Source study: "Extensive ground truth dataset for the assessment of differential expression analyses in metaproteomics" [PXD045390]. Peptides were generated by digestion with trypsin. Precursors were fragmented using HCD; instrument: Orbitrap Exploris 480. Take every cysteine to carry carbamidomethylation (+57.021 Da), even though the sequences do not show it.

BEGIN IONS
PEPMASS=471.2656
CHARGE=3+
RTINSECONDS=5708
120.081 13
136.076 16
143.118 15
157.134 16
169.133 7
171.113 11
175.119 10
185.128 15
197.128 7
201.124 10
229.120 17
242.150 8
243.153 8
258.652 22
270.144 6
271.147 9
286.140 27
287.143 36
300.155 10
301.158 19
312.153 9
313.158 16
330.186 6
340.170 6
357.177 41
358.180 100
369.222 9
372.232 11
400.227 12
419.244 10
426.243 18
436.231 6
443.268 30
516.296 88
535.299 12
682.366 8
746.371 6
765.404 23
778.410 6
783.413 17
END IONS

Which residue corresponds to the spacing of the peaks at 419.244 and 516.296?
Subtraction gives 97.052, which matches the residue mass of proline (P) (97.053).

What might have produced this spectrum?
* AINHVFTIPMLR	almost certain, 99%

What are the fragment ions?
175.119 y1
419.244 y3
516.296 y4
258.652 y4(2+)
185.128 b2
436.231 b4
535.299 b5
682.366 b6
783.413 b7
765.404 b7-H2O
157.134 a2
120.081 immonium F

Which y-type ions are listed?
y1, y3 and y4.

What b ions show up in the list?
b2, b4, b5, b6 and b7.

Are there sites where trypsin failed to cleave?
Missed cleavages: none.